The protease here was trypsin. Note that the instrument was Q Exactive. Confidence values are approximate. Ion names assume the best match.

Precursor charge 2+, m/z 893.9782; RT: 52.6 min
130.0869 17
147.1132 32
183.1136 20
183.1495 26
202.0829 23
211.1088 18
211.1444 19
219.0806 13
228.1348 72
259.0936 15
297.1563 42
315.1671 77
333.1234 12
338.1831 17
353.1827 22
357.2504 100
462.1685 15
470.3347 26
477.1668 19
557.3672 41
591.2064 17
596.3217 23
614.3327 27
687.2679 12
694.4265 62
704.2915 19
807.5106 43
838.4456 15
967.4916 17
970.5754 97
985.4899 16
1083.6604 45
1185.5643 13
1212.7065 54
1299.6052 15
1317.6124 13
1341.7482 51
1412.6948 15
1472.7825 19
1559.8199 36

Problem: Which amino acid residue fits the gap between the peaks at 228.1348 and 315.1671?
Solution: Delta = 87.0323; match: serine (S) (residue mass 87.0320).

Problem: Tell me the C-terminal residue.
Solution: Lysine (K)

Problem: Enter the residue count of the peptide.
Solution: 15 residues long.

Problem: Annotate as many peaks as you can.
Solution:
* 147.11 = y1
* 357.25 = y3
* 470.33 = y4
* 557.37 = y5
* 694.43 = y6
* 807.51 = y7
* 970.58 = y8
* 1083.66 = y9
* 1212.71 = y10
* 1341.75 = y11
* 1472.78 = y12
* 1559.82 = y13
* 228.13 = b2
* 315.17 = b3
* 704.29 = b6
* 1317.61 = b11
* 130.09 = y1-NH3
* 211.11 = b2-NH3
* 297.16 = b3-H2O
* 687.27 = b6-NH3
* 1299.61 = b11-H2O
* 1412.69 = b12-H2O
* 183.15 = internal-LP-CO
* 202.08 = internal-NS
* 211.14 = internal-LP
* 219.08 = internal-SM
* 259.09 = internal-EE
* 333.12 = internal-NSM
* 338.18 = internal-LHS
* 462.17 = internal-NSME
* 477.17 = internal-SMEE

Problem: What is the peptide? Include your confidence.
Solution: {"INSMEEIYLHSLPIK": "99%"}